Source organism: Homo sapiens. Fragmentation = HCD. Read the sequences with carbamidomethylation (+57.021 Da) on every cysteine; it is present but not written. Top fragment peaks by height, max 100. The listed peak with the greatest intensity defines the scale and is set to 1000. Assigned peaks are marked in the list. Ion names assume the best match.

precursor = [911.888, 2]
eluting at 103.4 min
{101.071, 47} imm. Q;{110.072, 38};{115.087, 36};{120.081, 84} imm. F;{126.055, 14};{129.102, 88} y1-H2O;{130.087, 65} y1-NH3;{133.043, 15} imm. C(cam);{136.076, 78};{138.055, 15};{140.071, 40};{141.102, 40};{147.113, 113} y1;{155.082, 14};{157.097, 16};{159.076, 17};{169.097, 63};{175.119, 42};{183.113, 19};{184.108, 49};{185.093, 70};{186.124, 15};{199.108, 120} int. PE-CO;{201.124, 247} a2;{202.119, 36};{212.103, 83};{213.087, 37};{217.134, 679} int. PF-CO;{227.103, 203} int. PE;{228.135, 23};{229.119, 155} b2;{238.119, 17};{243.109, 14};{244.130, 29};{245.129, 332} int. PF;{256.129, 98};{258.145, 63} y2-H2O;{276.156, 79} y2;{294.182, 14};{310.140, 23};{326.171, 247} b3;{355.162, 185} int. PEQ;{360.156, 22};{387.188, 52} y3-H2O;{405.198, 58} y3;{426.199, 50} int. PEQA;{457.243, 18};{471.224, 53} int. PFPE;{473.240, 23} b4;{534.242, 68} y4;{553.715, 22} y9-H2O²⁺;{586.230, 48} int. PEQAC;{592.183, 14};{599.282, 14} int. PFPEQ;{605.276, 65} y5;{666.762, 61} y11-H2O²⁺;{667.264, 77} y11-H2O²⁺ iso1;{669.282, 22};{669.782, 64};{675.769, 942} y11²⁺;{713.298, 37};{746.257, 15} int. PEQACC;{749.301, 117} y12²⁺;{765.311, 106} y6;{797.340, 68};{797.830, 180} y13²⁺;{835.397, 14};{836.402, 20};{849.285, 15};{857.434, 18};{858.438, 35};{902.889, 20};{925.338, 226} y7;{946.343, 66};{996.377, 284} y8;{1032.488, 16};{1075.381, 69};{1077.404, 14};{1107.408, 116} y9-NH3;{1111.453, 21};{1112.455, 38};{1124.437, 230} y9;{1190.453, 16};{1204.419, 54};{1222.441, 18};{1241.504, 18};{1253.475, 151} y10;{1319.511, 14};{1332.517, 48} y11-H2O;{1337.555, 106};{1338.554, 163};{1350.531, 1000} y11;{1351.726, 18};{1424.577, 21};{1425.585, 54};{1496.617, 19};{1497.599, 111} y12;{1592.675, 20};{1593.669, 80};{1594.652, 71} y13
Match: DLPFPEQACCAEEEK
Confidence: secure
Modifications: only the fixed ones
Formula: C76H115N19O29S2
Theoretical neutral mass: 1821.7550 Da
Matched intensity: 76%
Bonds covered: 13 of 14
Protein: Extracellular matrix protein 1 (ECM1, Q16610)
Location: 451-465
Residues whose order the peaks leave open: D1-L2